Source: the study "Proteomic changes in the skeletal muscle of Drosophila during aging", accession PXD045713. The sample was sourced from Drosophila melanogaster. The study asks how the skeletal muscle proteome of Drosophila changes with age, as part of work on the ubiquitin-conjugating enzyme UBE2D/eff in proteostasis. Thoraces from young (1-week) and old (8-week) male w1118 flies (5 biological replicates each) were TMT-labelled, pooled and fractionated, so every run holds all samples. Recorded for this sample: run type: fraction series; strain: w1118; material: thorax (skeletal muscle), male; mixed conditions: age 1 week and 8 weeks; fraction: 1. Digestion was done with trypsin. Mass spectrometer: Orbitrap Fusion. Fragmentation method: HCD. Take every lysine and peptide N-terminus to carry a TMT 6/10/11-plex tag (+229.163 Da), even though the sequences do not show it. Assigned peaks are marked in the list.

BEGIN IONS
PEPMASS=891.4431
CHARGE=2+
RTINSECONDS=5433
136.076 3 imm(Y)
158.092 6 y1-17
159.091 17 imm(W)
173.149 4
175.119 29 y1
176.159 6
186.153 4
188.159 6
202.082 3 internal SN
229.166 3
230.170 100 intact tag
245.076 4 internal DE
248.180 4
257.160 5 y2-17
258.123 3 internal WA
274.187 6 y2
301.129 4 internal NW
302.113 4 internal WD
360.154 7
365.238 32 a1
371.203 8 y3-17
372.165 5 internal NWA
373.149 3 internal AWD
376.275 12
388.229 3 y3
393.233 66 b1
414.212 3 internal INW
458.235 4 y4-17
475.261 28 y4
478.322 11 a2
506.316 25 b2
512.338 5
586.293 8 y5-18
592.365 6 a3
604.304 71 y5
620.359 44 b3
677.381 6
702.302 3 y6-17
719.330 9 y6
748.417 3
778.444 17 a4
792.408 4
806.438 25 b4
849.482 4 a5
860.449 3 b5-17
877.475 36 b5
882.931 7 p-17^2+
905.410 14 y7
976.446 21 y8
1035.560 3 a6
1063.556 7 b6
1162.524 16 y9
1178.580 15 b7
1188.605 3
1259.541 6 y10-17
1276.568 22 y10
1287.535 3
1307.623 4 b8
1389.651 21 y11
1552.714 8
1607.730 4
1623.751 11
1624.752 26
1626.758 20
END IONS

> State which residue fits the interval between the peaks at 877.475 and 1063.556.
The gap equals 186.081 and corresponds to tryptophan (W), which has a residue mass of 186.079.

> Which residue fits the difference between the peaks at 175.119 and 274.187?
With a residue mass of 99.068, valine (V) matches the gap of 99.068.

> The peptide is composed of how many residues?
Residues: 12.

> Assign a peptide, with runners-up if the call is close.
YINWAWDESNVR
Reliability: high
Alternatives: nothing close

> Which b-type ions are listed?
b1, b2, b3, b4, b5, b6, b7 and b8.